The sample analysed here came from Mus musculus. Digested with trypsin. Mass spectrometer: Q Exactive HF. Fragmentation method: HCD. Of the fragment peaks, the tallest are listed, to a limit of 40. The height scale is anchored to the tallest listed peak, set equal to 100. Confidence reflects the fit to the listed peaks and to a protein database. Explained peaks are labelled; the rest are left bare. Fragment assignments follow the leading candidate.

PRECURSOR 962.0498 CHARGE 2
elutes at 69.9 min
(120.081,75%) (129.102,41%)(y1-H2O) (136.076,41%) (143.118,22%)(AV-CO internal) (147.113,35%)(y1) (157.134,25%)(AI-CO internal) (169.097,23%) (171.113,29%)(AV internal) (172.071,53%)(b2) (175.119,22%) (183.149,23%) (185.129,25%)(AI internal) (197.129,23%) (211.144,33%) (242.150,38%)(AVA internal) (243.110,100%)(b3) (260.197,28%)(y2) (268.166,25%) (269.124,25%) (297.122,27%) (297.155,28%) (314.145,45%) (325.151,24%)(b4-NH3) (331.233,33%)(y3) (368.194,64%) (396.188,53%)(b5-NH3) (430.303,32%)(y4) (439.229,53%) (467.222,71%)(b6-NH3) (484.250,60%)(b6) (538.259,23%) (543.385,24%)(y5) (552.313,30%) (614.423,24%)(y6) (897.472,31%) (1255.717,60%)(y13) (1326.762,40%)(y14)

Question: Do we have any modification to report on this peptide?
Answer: Negative.

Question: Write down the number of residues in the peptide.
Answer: Length: 21 residues.

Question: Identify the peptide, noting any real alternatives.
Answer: GNAVAAIAGGLVDAEALVALK, very strong

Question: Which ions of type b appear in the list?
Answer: b2, b3 and b6.

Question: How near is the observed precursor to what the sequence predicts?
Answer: Calculated m/z: 962.0491; error: +0.7 ppm.

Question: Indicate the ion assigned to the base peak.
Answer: Identity of m/z 243.110: b3 - the first 3 residues (GNA), charge 1+.